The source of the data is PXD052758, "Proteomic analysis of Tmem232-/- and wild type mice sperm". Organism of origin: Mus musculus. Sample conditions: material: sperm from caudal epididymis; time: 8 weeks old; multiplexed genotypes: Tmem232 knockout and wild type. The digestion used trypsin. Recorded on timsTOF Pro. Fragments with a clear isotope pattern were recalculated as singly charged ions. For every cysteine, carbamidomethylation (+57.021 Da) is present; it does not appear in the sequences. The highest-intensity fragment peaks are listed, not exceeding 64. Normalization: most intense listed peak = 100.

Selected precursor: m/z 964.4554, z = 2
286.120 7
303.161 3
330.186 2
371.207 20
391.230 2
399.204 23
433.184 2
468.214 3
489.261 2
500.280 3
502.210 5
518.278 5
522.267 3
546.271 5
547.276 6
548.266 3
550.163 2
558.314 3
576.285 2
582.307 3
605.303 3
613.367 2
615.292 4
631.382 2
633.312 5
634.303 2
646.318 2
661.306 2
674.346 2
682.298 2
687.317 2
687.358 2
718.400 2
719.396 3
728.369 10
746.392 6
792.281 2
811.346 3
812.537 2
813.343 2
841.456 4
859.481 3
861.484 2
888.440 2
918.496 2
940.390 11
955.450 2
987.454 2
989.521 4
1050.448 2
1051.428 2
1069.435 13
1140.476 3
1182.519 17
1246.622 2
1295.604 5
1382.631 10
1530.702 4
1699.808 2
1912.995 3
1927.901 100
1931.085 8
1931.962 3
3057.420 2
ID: PMGIFSILEEECMFPK [firm, 99%]
Calculated mass: 1926.8930 Da
Cleavages seen: 12 of 15
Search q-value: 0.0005
Precursor neutral mass: 1926.896 Da
Residues whose order the peaks leave open: P1-M2, F14-K16
Assignments: 286.120: b3 | 391.230: y3 | 399.204: b4 | 518.278: a5 | 522.267: y4 | 546.271: b5 | 550.163: int(EECM) | 615.292: b6-H2O | 633.312: b6 | 682.298: y5 | 718.400: a7 | 728.369: b7-H2O | 746.392: b7 | 811.346: y6 | 841.456: b8-H2O | 859.481: b8 | 940.390: y7 | 955.450: prec-H2O++ | 1051.428: y8-H2O | 1069.435: y8 | 1182.519: y9 | 1246.622: b11 | 1295.604: y10 | 1382.631: y11 | 1699.808: y14 | 1927.901: prec